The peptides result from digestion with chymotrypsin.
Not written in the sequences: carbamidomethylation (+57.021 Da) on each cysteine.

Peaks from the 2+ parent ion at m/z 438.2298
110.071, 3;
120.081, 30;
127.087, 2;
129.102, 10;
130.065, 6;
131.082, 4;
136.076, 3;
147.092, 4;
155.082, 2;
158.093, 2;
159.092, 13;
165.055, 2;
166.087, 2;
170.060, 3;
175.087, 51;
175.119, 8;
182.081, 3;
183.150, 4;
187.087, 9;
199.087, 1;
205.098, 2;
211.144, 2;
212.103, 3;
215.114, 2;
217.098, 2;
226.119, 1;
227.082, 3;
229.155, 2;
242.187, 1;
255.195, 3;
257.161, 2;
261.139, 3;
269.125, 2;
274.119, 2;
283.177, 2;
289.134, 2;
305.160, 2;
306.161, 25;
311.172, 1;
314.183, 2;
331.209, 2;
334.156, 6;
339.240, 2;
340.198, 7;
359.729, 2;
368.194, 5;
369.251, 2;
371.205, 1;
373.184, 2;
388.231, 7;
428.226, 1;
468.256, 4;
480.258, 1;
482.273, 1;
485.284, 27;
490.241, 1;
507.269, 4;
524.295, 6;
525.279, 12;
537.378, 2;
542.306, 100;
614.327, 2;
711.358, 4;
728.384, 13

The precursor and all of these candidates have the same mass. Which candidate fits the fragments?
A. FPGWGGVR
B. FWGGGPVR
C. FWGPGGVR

Option: C; peptide: FWGPGGVR. For the b and y ions, the match counts are 4 for A, 5 for B and 7 for C.

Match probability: 99%
Peak annotations: 175.119 (y1), 331.209 (y3), 388.231 (y4), 485.284 (y5), 542.306 (y6), 728.384 (y7), 334.156 (b2), 158.093 (y1-NH3), 257.161 (y2-NH3), 314.183 (y3-NH3), 371.205 (y4-NH3), 468.256 (y5-NH3), 525.279 (y6-NH3), 711.358 (y7-NH3), 306.161 (a2), 127.087 (internal GP-CO), 155.082 (internal GP), 212.103 (internal GPG), 269.125 (internal GPGG), 311.172 (internal PGGV), 120.081 (imm. F), 159.092 (imm. W)